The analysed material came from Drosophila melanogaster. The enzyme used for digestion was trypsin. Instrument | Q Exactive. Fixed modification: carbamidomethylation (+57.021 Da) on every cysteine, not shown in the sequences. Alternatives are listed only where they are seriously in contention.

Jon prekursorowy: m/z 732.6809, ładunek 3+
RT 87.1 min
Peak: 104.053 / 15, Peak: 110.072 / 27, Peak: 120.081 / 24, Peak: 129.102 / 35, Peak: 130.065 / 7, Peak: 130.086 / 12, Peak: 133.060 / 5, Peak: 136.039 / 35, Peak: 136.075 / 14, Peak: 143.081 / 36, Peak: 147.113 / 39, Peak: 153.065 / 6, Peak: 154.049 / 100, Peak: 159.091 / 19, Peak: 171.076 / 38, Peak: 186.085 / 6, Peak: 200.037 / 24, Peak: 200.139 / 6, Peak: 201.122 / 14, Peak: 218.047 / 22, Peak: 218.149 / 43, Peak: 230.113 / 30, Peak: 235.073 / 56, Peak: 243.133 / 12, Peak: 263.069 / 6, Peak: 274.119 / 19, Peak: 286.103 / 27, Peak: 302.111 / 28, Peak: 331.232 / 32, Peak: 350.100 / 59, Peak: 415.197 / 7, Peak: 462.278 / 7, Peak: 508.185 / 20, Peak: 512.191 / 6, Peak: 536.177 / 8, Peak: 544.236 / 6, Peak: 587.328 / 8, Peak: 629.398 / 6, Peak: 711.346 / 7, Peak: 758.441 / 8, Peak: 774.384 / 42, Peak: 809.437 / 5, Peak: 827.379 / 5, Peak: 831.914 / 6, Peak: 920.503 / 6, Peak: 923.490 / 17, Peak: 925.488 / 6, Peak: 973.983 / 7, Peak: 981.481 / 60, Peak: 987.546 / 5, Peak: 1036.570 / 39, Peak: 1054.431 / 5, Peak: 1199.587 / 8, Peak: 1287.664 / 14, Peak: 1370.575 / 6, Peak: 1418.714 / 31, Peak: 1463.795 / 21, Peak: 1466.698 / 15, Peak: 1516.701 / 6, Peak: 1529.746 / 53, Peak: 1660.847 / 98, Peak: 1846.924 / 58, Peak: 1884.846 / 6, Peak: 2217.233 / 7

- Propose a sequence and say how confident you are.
  #1 SM(ox)DWIEMNHLNSFLMIAK (confidence 99%)

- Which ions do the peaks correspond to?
  104.053	imm(M)
110.072	imm(H)
120.081	imm(F)
129.102	y1-H2O
130.086	y1-NH3
147.113	y1
159.091	imm(W)
171.076	b2-CH4SO
200.139	y2-H2O
201.122	y2-NH3
218.149	y2
235.073	b2
243.133	internal-IE
263.069	internal-M(ox)D
274.119	internal-DW-CO
286.103	b3-CH4SO
302.111	internal-DW
331.232	y3
350.100	b3
415.197	internal-DWI
462.278	y4
508.185	a4
512.191	internal-EMNH
536.177	b4
544.236	internal-DWIE
587.328	y10²⁺
711.346	parent-CH4SO³⁺
774.384	y13²⁺
923.490	y8
981.481	y16²⁺
1036.570	y9
1287.664	y11
1418.714	y12
1529.746	y13-H2O
1660.847	y14
1846.924	y15

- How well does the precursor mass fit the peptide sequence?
  From the calculated m/z, 732.6811, an error of -0.2 ppm follows.

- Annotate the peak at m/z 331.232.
  You are looking at y3 at m/z 331.232, which corresponds to the last 3 residues (IAK), charge 1+.

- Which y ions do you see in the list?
  y1, y2, y3, y4, y8, y9, y10, y11, y12, y13, y14, y15 and y16.

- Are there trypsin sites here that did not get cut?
  Zero missed sites.